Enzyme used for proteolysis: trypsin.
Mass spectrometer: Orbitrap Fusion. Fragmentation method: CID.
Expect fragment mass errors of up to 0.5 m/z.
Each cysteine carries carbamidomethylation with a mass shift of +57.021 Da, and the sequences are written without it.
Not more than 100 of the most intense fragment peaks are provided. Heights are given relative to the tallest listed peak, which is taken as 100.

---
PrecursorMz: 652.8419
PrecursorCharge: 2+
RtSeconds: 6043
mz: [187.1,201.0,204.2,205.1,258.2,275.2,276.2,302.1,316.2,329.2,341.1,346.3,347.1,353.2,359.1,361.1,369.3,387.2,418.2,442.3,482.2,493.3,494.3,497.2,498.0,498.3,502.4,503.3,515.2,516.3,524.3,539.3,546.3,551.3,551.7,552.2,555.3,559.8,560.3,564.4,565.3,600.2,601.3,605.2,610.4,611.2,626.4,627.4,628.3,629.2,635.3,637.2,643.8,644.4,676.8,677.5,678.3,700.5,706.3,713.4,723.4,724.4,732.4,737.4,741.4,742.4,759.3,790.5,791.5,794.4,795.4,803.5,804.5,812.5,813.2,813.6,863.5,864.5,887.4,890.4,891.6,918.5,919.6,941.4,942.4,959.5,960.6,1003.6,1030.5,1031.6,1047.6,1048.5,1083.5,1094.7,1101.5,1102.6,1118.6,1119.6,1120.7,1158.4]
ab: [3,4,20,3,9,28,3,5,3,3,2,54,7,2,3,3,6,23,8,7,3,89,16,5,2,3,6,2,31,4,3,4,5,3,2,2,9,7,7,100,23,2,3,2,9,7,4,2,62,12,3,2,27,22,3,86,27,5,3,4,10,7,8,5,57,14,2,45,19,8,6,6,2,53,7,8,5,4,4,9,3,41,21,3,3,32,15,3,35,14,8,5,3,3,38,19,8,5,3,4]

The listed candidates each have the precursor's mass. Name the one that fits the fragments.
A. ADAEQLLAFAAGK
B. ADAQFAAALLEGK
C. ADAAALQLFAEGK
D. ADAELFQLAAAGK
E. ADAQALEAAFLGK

Best fit: A

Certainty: 0.99
Peaks accounted for:
564.4 → y6
493.3 → y5
677.5 → y7
628.3 → b6
741.4 → b7
346.3 → y4
812.5 → b8
790.5 → y8
918.5 → y9
1101.5 → b11
1030.5 → b10
959.5 → b9
515.2 → b5
275.2 → y3
678.3 → y7 isotope
643.8 → p-H2O++
387.2 → b4
565.3 → y6 isotope
919.6 → y9 isotope
204.2 → y2
1102.6 → b11 isotope
791.5 → y8 isotope
494.3 → y5 isotope
960.6 → b9 isotope
1031.6 → b10 isotope
742.4 → b7 isotope
629.2 → b6 isotope
723.4 → b7-H2O
610.4 → b6-H2O
258.2 → b3
1047.6 → y10
1118.6 → y11
794.4 → b8-H2O
369.3 → b4-H2O
497.2 → b5-H2O
546.3 → y6-H2O
1048.5 → y10 isotope
1119.6 → y11 isotope
516.3 → b5 isotope
713.4 → a7
1083.5 → b11-H2O
359.1 → a4
941.4 → b9-H2O
329.2 → y4-NH3
498.0 → b5-H2O isotope